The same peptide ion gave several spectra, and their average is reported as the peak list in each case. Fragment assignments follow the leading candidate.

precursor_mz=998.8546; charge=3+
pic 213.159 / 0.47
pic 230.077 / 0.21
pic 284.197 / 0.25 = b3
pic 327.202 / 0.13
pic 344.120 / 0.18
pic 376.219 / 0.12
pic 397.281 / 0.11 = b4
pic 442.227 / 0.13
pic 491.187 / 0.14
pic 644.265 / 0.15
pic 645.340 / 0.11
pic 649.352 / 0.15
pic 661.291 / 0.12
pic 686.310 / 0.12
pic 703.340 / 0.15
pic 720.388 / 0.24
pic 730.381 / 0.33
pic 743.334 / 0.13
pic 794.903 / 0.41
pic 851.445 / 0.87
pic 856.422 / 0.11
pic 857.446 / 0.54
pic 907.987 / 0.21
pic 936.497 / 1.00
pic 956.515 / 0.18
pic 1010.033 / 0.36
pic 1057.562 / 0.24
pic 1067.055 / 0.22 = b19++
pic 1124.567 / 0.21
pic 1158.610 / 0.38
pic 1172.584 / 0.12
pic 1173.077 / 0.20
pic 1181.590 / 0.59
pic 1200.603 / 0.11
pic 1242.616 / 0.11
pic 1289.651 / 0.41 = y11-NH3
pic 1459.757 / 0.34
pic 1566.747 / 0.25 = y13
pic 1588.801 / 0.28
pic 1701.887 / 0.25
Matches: {"GLILIAAN(deam)YEQLKPYIDDTMLTDVQR": "toss-up", "PMDIEWAKDGHTGKLFIVQARPETVR": "long shot"}

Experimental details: Species sampled: Escherichia coli. Method used for fragmentation: HCD.